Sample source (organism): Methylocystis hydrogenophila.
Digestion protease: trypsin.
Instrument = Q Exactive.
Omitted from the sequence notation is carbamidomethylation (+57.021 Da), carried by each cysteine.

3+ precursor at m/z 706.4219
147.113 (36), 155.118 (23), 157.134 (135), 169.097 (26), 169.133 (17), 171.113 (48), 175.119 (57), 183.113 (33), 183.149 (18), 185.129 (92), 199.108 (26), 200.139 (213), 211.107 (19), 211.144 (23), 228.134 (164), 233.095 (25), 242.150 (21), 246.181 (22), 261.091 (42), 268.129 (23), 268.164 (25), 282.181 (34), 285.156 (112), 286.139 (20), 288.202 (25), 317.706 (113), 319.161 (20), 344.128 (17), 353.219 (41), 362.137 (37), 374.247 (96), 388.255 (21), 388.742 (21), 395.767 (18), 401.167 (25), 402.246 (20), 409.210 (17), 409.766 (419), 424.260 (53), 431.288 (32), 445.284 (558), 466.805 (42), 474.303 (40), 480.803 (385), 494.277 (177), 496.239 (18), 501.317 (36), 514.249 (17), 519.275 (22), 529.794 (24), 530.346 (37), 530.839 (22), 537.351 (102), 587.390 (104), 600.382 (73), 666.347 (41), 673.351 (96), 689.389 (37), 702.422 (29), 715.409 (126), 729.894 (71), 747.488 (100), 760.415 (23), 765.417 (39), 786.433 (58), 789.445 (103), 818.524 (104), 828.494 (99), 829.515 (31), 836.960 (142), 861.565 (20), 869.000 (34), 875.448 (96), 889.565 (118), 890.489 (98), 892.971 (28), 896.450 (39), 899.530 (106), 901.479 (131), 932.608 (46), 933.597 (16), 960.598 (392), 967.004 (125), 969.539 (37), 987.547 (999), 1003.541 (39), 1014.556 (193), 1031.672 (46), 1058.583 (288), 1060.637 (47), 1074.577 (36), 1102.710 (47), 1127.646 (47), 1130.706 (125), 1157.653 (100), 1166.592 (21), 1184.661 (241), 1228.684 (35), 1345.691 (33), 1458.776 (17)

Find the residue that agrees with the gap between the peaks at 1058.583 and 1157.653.
A residue mass of 99.068, that of valine (V), matches the observed gap of 99.070.

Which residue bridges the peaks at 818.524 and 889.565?
The two peaks differ by 71.041; this matches alanine (A), residue mass 71.037.

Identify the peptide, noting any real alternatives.
RLPGLPLAAAVAPTSDISVLR (99%)

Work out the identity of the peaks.
987.547 is y9, 445.284 is b9²⁺, 409.766 is b8²⁺, 960.598 is b10, 480.803 is b10²⁺, 1058.583 is y10, 494.277 is y9²⁺, 157.134 is LA-CO internal, 1130.706 is b12, 889.565 is b9, 317.706 is b6²⁺, 587.390 is y5, 818.524 is b8, 789.445 is y7, 537.351 is b5, 747.488 is b7, 1157.653 is y11, 890.489 is y8, 374.247 is b7²⁺, 185.129 is LA internal, 175.119 is y1, 171.113 is GL internal, 1102.710 is a12, 932.608 is a10, 353.219 is PLAA internal, 474.303 is y4, 969.539 is y9-H2O, 1228.684 is y12, 282.181 is PLA internal, 199.108 is PT internal, 169.097 is AP internal, 268.164 is LPG internal, 401.167 is PTSD internal, 288.202 is y2, 529.794 is y10²⁺, 268.129 is PTS-H2O internal, 211.144 is LP internal, 242.150 is AAV internal, 861.565 is a9, 286.139 is PTS internal, 183.149 is LP-CO internal, 514.249 is PTSDI internal

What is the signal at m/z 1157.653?
The identity of the m/z 1157.653 peak is y11: the last 11 residues (VAPTSDISVLR), charge 1+.

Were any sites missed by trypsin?
1 left uncut: after R1.